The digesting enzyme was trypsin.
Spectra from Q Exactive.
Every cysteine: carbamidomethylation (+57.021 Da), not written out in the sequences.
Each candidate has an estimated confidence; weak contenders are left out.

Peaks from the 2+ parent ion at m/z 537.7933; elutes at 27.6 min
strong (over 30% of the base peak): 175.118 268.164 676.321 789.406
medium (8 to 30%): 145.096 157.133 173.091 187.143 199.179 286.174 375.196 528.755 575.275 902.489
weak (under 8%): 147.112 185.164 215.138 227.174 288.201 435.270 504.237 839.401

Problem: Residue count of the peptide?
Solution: 10 residues.

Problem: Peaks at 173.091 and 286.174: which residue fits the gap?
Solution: Between the peaks lies a gap of 113.083, matching leucine or isoleucine (L/I), for which the residue mass is 113.084.

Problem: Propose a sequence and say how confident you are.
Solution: ATILTAEAER, probability 99%

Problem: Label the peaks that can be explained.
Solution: 145.096 [a2], 173.091 [b2], 175.118 [y1], 187.143 [internal-TI-CO], 199.179 [internal-IL-CO], 215.138 [internal-TI], 227.174 [internal-IL], 268.164 [b3-H2O], 286.174 [b3], 375.196 [y3], 504.237 [y4], 575.275 [y5], 676.321 [y6], 789.406 [y7], 902.489 [y8]

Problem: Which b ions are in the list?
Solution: b2 and b3.

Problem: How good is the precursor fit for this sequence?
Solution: We calculate m/z 537.7931, so the error is +0.3 ppm.

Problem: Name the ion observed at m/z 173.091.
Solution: That's b2 at m/z 173.091, in other words the first 2 residues (AT), charge 1+.